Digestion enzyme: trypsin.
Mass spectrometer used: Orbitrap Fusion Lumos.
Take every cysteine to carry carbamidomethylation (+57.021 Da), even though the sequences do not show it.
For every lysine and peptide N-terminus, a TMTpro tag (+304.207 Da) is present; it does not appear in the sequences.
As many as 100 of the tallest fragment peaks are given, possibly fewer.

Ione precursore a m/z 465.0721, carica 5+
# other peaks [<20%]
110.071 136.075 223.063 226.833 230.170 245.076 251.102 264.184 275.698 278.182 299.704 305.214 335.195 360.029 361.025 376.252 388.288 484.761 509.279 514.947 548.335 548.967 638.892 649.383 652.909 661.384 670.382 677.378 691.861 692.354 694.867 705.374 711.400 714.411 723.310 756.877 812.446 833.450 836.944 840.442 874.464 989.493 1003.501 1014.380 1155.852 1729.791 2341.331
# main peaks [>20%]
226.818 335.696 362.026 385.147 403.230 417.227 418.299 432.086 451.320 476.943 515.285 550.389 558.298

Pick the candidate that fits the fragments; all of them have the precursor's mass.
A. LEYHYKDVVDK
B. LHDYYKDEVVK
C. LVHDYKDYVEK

It is B, LHDYYKDEVVK. b and y ion matches: 2 for A, 13 for B and 2 for C.

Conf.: 99%
Peak identities:
451.32,y1
550.39,y2
275.70,y2++
418.30,b1
278.18,b2++
670.38,b3
335.70,b3++
833.45,b4
417.23,b4++
476.94,b6+++
515.29,b7+++
836.94,b8++
558.30,b8+++
245.08,DE internal
548.34,KD internal
677.38,KDE internal
711.40,YKD internal
840.44,YKDE internal
874.46,DYYK internal
110.07,Imm-H
136.08,Imm-Y
305.21,tag ion